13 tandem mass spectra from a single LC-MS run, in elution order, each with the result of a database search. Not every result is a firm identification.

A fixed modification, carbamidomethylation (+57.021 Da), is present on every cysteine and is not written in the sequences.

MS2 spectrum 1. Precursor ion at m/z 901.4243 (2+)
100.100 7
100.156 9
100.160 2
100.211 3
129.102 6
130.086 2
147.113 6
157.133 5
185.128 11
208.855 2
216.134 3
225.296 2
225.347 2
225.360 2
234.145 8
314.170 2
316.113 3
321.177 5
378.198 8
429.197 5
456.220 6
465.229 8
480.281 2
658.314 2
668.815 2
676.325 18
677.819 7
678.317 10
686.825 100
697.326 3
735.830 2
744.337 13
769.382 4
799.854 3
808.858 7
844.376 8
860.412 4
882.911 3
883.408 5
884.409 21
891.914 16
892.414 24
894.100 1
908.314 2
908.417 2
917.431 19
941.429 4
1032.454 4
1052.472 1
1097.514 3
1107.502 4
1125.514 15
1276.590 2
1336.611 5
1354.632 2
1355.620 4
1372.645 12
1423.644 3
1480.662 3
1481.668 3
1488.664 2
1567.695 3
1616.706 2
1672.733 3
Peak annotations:
  686.83 y14++
  892.41 parent-NH3++
  884.41 b8+
  917.43 y10+
  676.33 y7+
  891.91 parent-H2O++
  1125.51 b11+
  744.34 y15++
  1372.65 y14+
  185.13 b2+
  678.32 y14-NH3++
  378.20 y4+
  234.15 y2+
  844.38 y17++
  465.23 y5+
  677.82 y14-H2O++
  808.86 y16++
  129.10 y1-H2O+
  147.11 y1+
  456.22 internal DPSR
  321.18 y3+
  157.13 a2+
  429.20 b4+
  1336.61 b13+
  1032.45 y11+
  860.41 y9+
  941.43 b9+
  1107.50 b11-H2O+
  769.38 b7+
  1355.62 y14-NH3+
  1481.67 b15+ M+1
  1480.66 b15+
  1567.70 b16+
  216.13 y2-H2O+
  799.85 y16-H2O++
  1097.51 a11+
  1423.64 b14+
  316.11 internal AED
  735.83 y15-NH3++
  314.17 b3+
  130.09 y1-NH3+
  668.82 b13++
  1616.71 y16+
  1354.63 y14-H2O+
  658.31 y7-H2O+
Best hit: IAEDPSRDGPSPNSGSSK via the M+1 peak (confident, 99%)
Formula: C72H117N23O31 | Bond coverage: 13 of 17

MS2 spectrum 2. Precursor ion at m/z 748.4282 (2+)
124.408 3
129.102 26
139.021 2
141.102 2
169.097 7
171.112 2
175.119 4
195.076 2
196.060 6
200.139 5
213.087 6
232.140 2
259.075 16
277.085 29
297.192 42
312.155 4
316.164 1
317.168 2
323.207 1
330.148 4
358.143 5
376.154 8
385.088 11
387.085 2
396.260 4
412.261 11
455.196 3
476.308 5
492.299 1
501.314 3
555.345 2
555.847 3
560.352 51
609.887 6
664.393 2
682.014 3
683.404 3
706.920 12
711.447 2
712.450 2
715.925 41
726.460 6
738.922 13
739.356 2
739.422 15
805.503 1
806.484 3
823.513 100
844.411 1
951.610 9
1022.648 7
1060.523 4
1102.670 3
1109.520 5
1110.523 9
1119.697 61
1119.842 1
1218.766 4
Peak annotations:
  823.51 y8+
  1119.70 y11+
  560.35 y11++
  297.19 internal PAK
  715.93 parent-CH4SO++
  277.09 b2+
  259.08 b2-H2O+
  739.42 parent-H2O++ M+1
  738.92 parent-H2O++
  412.26 y8++
  951.61 y9+
  376.15 b3+
  1022.65 y10+
  169.10 internal PA
  609.89 y12++
  726.46 y7+
  213.09 b2-CH4SO+
  358.14 b3-H2O+
  476.31 y9++
  200.14 internal AK
  396.26 internal VPAK
  175.12 y1+
  1218.77 y12+
  312.16 b3-CH4SO+
  455.20 b4-H2O+
  806.48 y8-NH3+
  683.40 y13++
  501.31 y5+
  1102.67 y11-NH3+
  232.14 y2+
  171.11 internal GL
  141.10 internal PA-CO
  323.21 internal KPP
Best hit: EM[+15.9949]VPAKPPKGLVGR via the M+1 peak (confident, 99%)
Formula: C66H115N19O18S | Bond coverage: 10 of 13

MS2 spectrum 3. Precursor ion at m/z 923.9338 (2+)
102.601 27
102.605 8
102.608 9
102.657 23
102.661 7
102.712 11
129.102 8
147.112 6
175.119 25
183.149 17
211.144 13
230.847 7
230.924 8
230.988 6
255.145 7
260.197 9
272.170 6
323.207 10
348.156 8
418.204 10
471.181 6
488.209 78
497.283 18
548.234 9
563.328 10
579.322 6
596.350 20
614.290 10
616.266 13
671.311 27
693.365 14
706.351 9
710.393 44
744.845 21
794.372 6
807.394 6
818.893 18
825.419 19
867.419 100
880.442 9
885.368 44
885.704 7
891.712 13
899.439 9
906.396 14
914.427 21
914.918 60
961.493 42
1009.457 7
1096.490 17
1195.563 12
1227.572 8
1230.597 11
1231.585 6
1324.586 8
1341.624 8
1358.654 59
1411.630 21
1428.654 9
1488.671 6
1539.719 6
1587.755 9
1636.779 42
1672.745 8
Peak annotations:
  488.21 b4+
  914.92 parent-NH3++
  1358.65 y13+
  885.37 b9+
  961.49 y8+
  671.31 y13-NH3++
  175.12 y1+
  914.43 parent-H2O++
  1411.63 b14-NH3+
  616.27 b6+
  1230.60 y11+
  418.20 y3+
  1428.65 b14+
  1341.62 y13-NH3+
  471.18 b4-NH3+
Best hit: RESDGAPGDLTSLENER via the M+1 peak (likely, 80%); or other (unlikely, 20%)

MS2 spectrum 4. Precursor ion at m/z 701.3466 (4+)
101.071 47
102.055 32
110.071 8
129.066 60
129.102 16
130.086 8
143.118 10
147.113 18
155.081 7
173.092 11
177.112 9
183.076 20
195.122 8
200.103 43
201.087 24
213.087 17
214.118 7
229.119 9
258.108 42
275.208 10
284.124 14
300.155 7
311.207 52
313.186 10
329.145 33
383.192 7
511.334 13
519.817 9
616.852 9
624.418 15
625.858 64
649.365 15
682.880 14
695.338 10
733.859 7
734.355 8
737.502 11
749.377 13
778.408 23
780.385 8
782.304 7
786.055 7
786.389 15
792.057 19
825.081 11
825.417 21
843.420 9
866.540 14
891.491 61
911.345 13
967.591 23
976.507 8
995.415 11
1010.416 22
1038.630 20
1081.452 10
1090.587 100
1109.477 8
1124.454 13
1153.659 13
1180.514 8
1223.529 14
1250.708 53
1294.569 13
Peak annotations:
  625.86 y11++
  129.07 b2+
  1250.71 y11+
  101.07 a2+
  258.11 b3+
  329.15 b4+
  102.06 imm(E)
  201.09 internal AE
  967.59 y8+
  825.42 y23+++ M+1
  183.08 internal AE-H2O
  1038.63 y9+
  792.06 y22+++
  147.11 y1+
  213.09 internal PD
  129.10 y1-H2O+
  624.42 y5+
  866.54 y7+
  682.88 y12++
  284.12 internal PDA
  511.33 y4+
  1153.66 y10+
  173.09 internal AT
  737.50 y6+
  825.08 y23+++
  275.21 y2+
  229.12 internal VE
  519.82 y9++
  616.85 y11-H2O++
  110.07 imm(H)
  130.09 y1-NH3+
  155.08 internal AT-H2O
  300.16 internal EAV
  214.12 internal VN
Best hit: GAEAVEAGDHQSGEVNPDATEILHVKK via the M+1 peak (probable, 90%); or GAEAVEAGDHQ[+0.9840]SGEVNPDATEILHVKK (unlikely, 5%)
Formula: C118H189N35O44 | Bond coverage: 15 of 26

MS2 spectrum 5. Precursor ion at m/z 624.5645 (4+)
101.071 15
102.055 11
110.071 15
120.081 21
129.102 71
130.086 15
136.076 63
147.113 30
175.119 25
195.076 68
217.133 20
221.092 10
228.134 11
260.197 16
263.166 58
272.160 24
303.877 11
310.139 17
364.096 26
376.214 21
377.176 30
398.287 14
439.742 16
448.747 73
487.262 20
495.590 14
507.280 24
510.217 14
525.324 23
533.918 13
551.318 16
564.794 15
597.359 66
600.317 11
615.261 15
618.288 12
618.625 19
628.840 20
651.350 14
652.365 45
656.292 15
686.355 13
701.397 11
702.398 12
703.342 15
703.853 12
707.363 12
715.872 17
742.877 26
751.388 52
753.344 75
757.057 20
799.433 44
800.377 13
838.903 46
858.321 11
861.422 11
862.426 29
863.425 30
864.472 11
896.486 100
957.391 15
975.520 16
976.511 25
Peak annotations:
  896.49 y7+
  448.75 y7++
  129.10 y1-H2O+
  136.08 imm(Y)
  751.39 b15-H3PO4++
  652.37 y5+
  799.43 y6+
  147.11 y1+
  120.08 imm(F)
  310.14 internal PPD
  715.87 b14-H3PO4++
  551.32 y4+
  439.74 y7-H2O++
  260.20 y2+
  130.09 y1-NH3+
  101.07 imm(Q)
  651.35 b13-H3PO4++
  510.22 internal PPDEA
  398.29 b3+
  800.38 b15++
  533.92 b15+++
  864.47 b9-H3PO4+
  102.06 imm(E)
Best hit: KLRPGS[+79.9663]GGEKPPDEAPFTYQLK (probable, 90%)
Formula: C109H172N29O36P | Bond coverage: 7 of 21

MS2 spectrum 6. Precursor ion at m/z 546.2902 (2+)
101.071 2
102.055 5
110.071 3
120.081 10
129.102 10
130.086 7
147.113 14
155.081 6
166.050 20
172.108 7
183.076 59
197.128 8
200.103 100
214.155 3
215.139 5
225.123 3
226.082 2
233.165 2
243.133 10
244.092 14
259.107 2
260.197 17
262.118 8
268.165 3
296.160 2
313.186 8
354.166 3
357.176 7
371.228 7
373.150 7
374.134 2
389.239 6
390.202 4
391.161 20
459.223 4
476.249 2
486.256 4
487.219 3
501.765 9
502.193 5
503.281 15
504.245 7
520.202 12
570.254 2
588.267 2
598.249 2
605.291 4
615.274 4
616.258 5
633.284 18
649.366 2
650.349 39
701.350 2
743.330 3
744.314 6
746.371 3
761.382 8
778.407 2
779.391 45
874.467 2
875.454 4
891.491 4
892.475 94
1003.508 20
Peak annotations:
  200.10 b2+
  892.48 y7+
  183.08 b2-NH3+
  779.39 y6+
  650.35 y5+
  1003.51 y8-NH3+
  391.16 internal EFN
  260.20 y2+
  503.28 y4+
  147.11 y1+
  244.09 internal NQ[+0.9840]
  520.20 internal EFNQ[+0.9840]
  243.13 internal LE
  120.08 imm(F)
  129.10 y1-H2O+
  501.77 y8-H2O++
  761.38 y6-H2O+
  262.12 internal FN
  313.19 b3+
  373.15 internal EFN-H2O
  130.09 y1-NH3+
  504.25 internal LEFN
  371.23 y3-H2O+
  172.11 a2+
  357.18 internal NQ[+0.9840]I
  389.24 y3+
  215.14 internal LE-CO
  102.06 imm(E)
  486.26 y4-NH3+
  875.45 y7-NH3+
  390.20 y6++
  225.12 internal LE-H2O
  296.16 b3-NH3+
  874.47 y7-H2O+
  101.07 imm(Q)
Best hit: AQLEFNQ[+0.9840]IK (probable, 95%)
Formula: C49H78N12O16 | Bond coverage: 7 of 8

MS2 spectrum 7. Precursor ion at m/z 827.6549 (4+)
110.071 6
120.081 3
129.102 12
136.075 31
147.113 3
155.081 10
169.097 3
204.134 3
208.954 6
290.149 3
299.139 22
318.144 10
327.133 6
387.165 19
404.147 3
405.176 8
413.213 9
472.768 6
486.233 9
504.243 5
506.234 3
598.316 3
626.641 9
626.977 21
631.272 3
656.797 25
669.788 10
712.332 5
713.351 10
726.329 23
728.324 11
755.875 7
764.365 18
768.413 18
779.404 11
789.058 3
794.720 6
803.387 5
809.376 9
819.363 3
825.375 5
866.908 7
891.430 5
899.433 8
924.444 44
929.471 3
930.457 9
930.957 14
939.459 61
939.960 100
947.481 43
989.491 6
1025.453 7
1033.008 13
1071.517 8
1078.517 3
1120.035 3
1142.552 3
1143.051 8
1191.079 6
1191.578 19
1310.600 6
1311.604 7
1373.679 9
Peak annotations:
  939.96 y17++ M+1
  939.46 y17++
  924.44 b8+
  136.08 imm(Y)
  299.14 a2+
  626.98 y17+++ M+1
  1191.58 y22++ M+1
  930.96 y17-H2O++ M+1
  129.10 y1-H2O+
  728.32 b6+
  318.14 internal PGY
  713.35 y6+
  626.64 y17+++
  413.21 y3+
  930.46 y17-H2O++
  1071.52 y9+
  1143.05 y21++ M+1
  405.18 internal PGYS
  899.43 y7+
  1311.60 b12-H2O+ M+1
  1310.60 b12-H2O+
  1191.08 y22++
  110.07 imm(H)
  327.13 b2+
  504.24 internal PGYSV
  825.38 b7+
  1078.52 b10+
  506.23 internal PAAEH
  147.11 y1+
  1142.55 y21++
Best hit: YYGTKDPVPGYSVPAAEHSTITAWGKDHEK via the M+3 peak (probable, 90%)
Formula: C150H218N38O47 | Bond coverage: 12 of 29

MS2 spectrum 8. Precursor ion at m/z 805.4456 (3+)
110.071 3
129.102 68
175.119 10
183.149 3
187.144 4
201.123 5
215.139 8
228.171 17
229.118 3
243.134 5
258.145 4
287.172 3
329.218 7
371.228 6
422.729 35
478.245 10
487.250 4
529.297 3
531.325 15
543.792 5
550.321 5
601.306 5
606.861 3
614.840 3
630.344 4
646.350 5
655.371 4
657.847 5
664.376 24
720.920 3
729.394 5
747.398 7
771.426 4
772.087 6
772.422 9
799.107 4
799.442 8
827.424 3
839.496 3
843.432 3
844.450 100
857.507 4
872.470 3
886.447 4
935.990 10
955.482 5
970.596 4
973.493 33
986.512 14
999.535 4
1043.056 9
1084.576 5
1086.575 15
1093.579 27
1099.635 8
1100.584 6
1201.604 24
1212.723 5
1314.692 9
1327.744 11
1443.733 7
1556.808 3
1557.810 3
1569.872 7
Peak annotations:
  844.45 y8+
  129.10 y1-H2O+
  422.73 y8++
  973.49 y9+
  664.38 b11++
  1201.60 y11+
  1086.58 y10+
  1327.74 b11+
  478.25 y9-H2O++
  1314.69 y12+
  1099.64 b9+
  799.44 parent-NH3+++
  215.14 a2+
  1569.87 b13+
  550.32 b9++
  201.12 internal SL
  243.13 b2+
  543.79 y10++
  1212.72 b10+
  657.85 y12++
  955.48 y9-H2O+
  601.31 y11++
  258.15 y2-H2O+
  655.37 b11-H2O++
  799.11 parent-H2O+++
  487.25 y9++
  606.86 b10++
  720.92 b12++
  827.42 y8-NH3+
  229.12 internal LD
  287.17 y5++
Best hit: ELVRKPYVNLDLEAEASLPEK via the M+1 peak (likely, 70%); or other (unlikely, 30%)

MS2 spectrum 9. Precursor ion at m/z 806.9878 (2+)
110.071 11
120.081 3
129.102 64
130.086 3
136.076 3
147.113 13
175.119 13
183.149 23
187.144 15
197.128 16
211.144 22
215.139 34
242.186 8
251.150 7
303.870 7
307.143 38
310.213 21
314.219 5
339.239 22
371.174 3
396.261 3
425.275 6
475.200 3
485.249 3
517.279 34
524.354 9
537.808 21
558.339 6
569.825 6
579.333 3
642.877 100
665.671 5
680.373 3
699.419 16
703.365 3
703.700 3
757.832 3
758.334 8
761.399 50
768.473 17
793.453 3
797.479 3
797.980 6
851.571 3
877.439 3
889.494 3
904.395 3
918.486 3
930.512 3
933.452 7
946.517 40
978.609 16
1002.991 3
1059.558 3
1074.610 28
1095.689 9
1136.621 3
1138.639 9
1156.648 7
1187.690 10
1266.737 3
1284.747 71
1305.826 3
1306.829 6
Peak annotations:
  642.88 y11++
  1284.75 y11+
  129.10 y1-H2O+
  761.40 y6+
  946.52 y8+
  307.14 y2+
  215.14 b2+
  517.28 y4+
  1074.61 y9+
  183.15 internal IP-CO
  211.14 internal IP
  339.24 internal PIK
  310.21 b3-H2O+
  537.81 y9++
  699.42 y12++
  197.13 b2-H2O+
  187.14 a2+
  147.11 y1+
  1187.69 y10+
  1095.69 b10+
  524.35 internal PIKGK
  242.19 internal IK
  1306.83 b12+ M+1
  425.28 b4+
  797.98 parent-H2O++ M+1
  314.22 internal KGK
  130.09 y1-NH3+
  797.48 parent-H2O++
  1305.83 b12+
  120.08 imm(F)
  371.17 internal PIC
  889.49 y7+
  396.26 internal PIKG
  851.57 b8+
Best hit: LTIPIKGKPFPICK via the M+1 peak (confident, 99%)
Formula: C77H130N18O17S | Bond coverage: 10 of 13

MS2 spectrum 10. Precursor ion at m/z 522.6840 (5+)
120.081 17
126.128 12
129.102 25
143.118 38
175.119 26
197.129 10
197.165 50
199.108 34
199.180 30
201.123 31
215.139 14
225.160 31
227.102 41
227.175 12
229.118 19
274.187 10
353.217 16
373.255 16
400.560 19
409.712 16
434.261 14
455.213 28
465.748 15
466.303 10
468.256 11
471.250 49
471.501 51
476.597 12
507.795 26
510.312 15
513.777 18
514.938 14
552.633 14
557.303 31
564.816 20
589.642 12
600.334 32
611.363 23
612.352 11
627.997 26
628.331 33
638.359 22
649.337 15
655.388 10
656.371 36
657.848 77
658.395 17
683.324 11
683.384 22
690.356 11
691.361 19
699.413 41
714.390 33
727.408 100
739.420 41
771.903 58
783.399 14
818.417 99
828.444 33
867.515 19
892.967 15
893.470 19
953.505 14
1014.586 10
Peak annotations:
  727.41 b7+
  657.85 y11++
  771.90 y13++
  699.41 a7+
  227.10 internal PE
  739.42 y6+
  143.12 a2+
  656.37 b6+
  199.11 internal PE-CO
  828.44 y14++
  628.33 y16+++ M+1
  714.39 y12++
  600.33 y10++
  201.12 internal LD-CO
  455.21 internal PELD
  175.12 y1+
  507.80 y8++
  628.00 y16+++
  611.36 y5+
  638.36 b6-H2O+
  564.82 y9++
  229.12 internal LD
  893.47 y15++ M+1
  400.56 y10+++
  867.52 y7+
  120.08 imm(F)
  373.26 y3+
  510.31 y4+
  892.97 y15++
  649.34 y11-NH3++
  953.51 b9+
  434.26 y7++
  514.94 y13+++
  552.63 y14+++
  215.14 internal LT
  476.60 y12+++
  683.32 internal PELDID
  1014.59 y8+
  274.19 y2+
  197.13 internal LT-H2O
Best hit: AVDRLTAPELDIDANFKQTHVVR via the M+1 peak (confident, 99%)
Formula: C114H186N34O36 | Bond coverage: 17 of 22

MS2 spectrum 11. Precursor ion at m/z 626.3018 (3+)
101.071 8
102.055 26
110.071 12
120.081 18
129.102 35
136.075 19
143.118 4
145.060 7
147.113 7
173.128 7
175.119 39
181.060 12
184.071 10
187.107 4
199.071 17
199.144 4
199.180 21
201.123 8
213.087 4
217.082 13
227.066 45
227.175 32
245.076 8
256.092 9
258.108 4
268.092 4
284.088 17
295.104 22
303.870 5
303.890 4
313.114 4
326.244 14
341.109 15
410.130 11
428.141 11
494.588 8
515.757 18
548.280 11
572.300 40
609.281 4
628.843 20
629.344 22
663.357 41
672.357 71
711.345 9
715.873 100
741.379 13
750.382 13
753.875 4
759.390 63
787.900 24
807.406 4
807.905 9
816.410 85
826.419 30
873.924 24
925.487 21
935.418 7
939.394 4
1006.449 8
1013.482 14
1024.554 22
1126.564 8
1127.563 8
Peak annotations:
  715.87 y11++
  816.41 y14++
  672.36 y10++
  759.39 y12++
  227.07 b2-H2O+
  663.36 y10-H2O++
  572.30 y8++
  175.12 y1+
  227.18 internal IL
  102.06 a1+
  873.92 y15++
  787.90 y13++
  629.34 y9++ M+1
  199.18 internal IL-CO
  628.84 y9++
  136.08 imm(Y)
  515.76 y7++
  120.08 imm(F)
  284.09 b3-H2O+
  341.11 b4-H2O+
  1013.48 y7-NH3+
  750.38 y12-H2O++
  217.08 a2+
  548.28 y4+
  428.14 b5-H2O+
  807.91 y14-NH3++
  711.35 y5+
  245.08 b2+
  1127.56 y8-NH3+ M+1
  1126.56 y8-NH3+
  201.12 internal SI
  145.06 internal GS
  173.13 internal SI-CO
  807.41 y14-H2O++
Best hit: EN[+0.9840]GGSSSILYRYPFER via the M+1 peak (probable, 90%)
Formula: C83H122N22O28 | Bond coverage: 12 of 15

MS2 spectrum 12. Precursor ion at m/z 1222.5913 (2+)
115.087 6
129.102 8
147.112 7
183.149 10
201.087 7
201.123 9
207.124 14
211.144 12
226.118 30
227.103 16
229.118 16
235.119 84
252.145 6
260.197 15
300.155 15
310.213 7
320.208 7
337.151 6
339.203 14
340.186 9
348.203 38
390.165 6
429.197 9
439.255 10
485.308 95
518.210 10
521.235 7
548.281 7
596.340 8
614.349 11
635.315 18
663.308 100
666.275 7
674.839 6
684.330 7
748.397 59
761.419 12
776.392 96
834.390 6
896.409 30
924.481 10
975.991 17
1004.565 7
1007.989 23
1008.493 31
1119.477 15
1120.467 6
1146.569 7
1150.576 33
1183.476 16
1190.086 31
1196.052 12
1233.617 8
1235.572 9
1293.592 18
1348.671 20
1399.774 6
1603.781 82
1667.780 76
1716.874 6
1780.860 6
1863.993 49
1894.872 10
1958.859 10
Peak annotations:
  663.31 b6+
  776.39 b7+
  485.31 y4+
  235.12 internal PH
  1603.78 y13-CH4SO+
  1667.78 y13+
  748.40 a7+
  348.20 internal PHI
  1150.58 y9+
  1190.09 parent-CH4SO++
  1008.49 y16++ M+1
  226.12 internal PQ
  1007.99 y16++
  1293.59 b11+
  635.32 a6+
  975.99 y16-CH4SO++
  229.12 b2+
  227.10 internal EP
  260.20 y2+
  300.16 b3+
  207.12 internal PH-CO
  339.20 internal PQI
  761.42 y6+
  211.14 internal IP
  614.35 y5+
  183.15 internal IP-CO
  518.21 internal PCLM[+15.9949]
  924.48 y7+
  1958.86 b16+
  1894.87 b16-CH4SO+
  429.20 b4+
  201.12 a2+
  129.10 y1-H2O+
  1233.62 y10-CH4SO+
  596.34 y5-H2O+
  1146.57 b10+
  147.11 y1+
  666.28 internal PEYFE
  201.09 internal AE
  1780.86 y14+
  390.17 internal PEY
  1716.87 y14-CH4SO+
  834.39 y13++
Best hit: DIAEPHIPCLM[+15.9949]PEYFEPQIK via the M+1 peak (confident, 99%)
Formula: C111H167N25O33S2 | Bond coverage: 13 of 19

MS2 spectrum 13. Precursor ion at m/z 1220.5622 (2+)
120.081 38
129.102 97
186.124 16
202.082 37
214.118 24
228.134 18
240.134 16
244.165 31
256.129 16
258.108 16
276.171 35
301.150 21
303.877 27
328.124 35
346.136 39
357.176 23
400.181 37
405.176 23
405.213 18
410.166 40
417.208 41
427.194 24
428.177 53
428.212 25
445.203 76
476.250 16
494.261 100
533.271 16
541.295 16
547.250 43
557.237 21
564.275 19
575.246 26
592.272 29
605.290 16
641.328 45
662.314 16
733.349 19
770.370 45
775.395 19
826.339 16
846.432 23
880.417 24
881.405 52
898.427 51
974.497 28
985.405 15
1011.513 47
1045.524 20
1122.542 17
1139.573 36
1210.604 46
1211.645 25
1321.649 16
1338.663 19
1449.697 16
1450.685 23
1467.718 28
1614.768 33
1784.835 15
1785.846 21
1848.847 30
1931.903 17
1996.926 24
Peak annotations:
  494.26 y4+
  445.20 b5+
  428.18 b5-NH3+
  881.41 y14++
  898.43 y7+
  1011.51 y8+
  1210.60 y10+
  770.37 y6+
  641.33 y5+
  417.21 a5+
  346.14 b4+
  120.08 imm(F)
  202.08 internal SN
  1139.57 y9+
  328.12 b4-H2O+
  276.17 internal FK
  1614.77 y13+
  1848.85 y15+
  592.27 b6+
  1467.72 y12+
  575.25 b6-NH3+
  427.19 b5-H2O+
  214.12 internal NV
  880.42 y7-H2O+
  1450.69 y12-NH3+
  405.18 internal FEQ
  1785.85 y15-CH4SO+ M+1
  301.15 internal SNV
  1338.66 y11+
  564.28 a6+
  405.21 internal EFK
  1931.90 y16-CH4SO+
  1122.54 y9-NH3+
  826.34 b8+
  533.27 internal QEFK
  1321.65 y11-NH3+
  186.12 internal NV-CO
  258.11 internal EQ
  476.25 y4-H2O+
  1449.70 y12-H2O+
  1784.84 y15-CH4SO+
Best hit: GSSNVFSM[+15.9949]FEQAQIQEFKEAF (confident, 99%)
Formula: C109H158N26O36S | Bond coverage: 14 of 20

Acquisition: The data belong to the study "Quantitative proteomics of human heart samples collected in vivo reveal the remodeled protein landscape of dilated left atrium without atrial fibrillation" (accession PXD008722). The sample was taken from Homo sapiens. Conditions of this sample: material: right atrium biopsy; clinical group: mitral valve regurgitation; fraction: 8. Digestion was done with trypsin. The spectra come from Q Exactive, and fragmentation was by HCD.